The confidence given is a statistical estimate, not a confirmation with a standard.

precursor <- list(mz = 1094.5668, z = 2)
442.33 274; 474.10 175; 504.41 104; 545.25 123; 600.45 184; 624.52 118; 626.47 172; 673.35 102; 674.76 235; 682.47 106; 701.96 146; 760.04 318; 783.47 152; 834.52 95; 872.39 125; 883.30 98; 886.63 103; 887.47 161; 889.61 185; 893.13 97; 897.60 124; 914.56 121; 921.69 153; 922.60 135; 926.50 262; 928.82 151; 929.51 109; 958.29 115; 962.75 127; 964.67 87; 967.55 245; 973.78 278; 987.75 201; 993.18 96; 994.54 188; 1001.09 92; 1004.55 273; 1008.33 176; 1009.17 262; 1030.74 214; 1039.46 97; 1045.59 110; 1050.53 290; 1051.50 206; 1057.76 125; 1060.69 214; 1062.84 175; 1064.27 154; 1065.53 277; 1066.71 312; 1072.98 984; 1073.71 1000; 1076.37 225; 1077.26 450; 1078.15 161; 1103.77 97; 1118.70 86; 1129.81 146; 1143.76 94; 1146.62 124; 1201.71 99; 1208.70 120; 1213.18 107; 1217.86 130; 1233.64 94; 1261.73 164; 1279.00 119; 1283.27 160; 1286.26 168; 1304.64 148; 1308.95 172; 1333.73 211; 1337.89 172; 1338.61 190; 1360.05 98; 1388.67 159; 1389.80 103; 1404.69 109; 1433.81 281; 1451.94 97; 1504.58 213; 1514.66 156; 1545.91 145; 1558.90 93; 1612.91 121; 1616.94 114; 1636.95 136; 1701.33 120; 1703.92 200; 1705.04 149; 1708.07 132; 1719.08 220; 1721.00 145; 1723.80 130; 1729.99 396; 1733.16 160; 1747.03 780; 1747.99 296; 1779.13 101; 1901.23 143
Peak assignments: y4 at 442.33, y6 +AI at 626.47, b7 at 889.61, b8 +D at 1004.55, b10 +AA at 1146.62, b11 +S at 1233.64, b12 +A at 1304.64, b13 +E at 1433.81, b16 +EAI at 1747.03, b7-NH3 at 872.39, b16-NH3 at 1729.99, b16 isotope at 1747.99
Peptide candidates:
  [+43.0058]-EGYRNILDAASAEEAIPVVK (0.85)
PTMs: carbamylation on the N-terminus
Elemental formula: C95H154N26O33
Precursor mass error: +0.9 ppm
Protein: Transcriptional regulatory protein YvrH (yvrH, P94504)
Residues: 26-45
Taxon: Bacillus subtilis
Order taken from the database: E1-L7, A15-I16, P17-K20

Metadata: Material from Bacillus subtilis subsp. subtilis str. 168 was analysed. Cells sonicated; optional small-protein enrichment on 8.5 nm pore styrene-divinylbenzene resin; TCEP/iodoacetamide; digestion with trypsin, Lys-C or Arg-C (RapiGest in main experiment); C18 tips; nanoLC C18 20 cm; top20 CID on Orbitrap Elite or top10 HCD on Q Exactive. Recorded for this sample: strain: 168 trp+; material: cells; extract: Lys-C digest; method: LTQ Orbitrap Elite, CID. The protease here was trypsin. The data were collected using CID fragmentation. The fragment scans are low resolution (about ±0.5 m/z).